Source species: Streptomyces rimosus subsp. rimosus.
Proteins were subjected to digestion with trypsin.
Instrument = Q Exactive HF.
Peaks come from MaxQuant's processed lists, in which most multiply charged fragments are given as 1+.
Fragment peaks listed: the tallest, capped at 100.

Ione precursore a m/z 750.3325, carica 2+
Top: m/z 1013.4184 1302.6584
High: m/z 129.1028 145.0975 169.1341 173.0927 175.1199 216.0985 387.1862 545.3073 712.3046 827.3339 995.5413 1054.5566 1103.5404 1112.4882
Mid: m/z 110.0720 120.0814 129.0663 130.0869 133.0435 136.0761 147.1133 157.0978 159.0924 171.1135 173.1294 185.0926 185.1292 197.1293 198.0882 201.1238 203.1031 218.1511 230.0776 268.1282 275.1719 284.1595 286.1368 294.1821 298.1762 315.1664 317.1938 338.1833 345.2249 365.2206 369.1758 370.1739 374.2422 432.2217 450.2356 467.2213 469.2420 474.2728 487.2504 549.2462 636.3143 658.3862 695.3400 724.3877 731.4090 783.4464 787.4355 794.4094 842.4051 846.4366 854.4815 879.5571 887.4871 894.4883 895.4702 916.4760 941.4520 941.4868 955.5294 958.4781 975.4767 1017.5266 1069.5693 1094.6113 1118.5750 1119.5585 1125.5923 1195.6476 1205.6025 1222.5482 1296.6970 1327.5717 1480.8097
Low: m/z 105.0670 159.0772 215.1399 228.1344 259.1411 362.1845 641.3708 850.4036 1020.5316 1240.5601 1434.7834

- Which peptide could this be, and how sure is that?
  TASQVWDYC[+57.0215]VDR
Match confidence: 99%

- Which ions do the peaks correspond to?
  y7 1013.42
y8 1112.49
y1 175.12
y5 712.30
y6 827.33
b2 173.09
a2 145.10
y4 549.25
b4-18 370.17
Y immonium 136.08
C(cam) immonium 133.04
b5 487.25
internal SQV 315.17
y10 1327.57
y9-18 1222.55
W immonium 159.09
b5-18 469.24
y9 1240.56

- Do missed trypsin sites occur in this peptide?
  There are none.